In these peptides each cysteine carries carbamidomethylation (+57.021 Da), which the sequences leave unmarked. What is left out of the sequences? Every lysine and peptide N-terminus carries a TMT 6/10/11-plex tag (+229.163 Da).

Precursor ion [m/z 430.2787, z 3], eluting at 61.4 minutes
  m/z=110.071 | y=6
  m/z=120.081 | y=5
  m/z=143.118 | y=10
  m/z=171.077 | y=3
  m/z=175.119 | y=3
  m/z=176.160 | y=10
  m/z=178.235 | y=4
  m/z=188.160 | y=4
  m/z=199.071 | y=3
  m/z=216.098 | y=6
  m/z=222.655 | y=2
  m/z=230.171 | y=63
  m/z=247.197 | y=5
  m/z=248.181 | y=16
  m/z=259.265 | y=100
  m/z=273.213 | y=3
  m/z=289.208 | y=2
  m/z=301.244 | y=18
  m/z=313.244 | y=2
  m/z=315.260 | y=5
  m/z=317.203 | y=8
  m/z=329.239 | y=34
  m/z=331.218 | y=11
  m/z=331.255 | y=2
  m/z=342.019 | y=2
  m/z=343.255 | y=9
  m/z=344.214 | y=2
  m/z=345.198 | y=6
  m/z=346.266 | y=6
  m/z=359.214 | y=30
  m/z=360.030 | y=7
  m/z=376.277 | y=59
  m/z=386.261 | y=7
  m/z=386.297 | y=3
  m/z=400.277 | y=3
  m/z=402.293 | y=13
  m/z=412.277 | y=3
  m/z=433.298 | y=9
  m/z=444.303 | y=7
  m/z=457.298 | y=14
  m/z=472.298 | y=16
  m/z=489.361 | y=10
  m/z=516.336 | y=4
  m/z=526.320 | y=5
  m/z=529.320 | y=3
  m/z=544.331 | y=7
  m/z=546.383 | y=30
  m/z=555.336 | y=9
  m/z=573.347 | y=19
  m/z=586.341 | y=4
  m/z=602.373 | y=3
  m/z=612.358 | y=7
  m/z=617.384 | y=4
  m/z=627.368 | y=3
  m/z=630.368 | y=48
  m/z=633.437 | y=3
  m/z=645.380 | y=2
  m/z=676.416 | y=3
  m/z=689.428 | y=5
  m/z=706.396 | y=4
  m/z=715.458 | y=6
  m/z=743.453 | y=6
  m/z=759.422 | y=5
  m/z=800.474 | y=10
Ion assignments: 376.277 = y1 +K; 489.361 = y2 +L; 546.383 = y3 +G; 359.214 = b1 +E; 472.298 = b2 +I; 573.347 = b3 +T; 630.368 = b4 +G; 743.453 = b5 +L; 800.474 = b6 +G; 457.298 = y7-NH3++; 555.336 = b3-H2O; 612.358 = b4-H2O; 331.218 = a1; 444.303 = a2; 602.373 = a4; 715.458 = a5; 230.171 = cleaved tag
Best hit: EITGLGLK
Confidence in the match: very high, 99%
Mods: only the fixed ones
Elemental formula: C53[13C]8H107N11[15N]2O16
Calculated mass: 1287.8168 Da
Species: Bacillus subtilis

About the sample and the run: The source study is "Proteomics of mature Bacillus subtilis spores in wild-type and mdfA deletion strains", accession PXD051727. The sample was taken from Bacillus subtilis PY79. The peptides come from proteins digested with trypsin. The measurements were made on Orbitrap Fusion.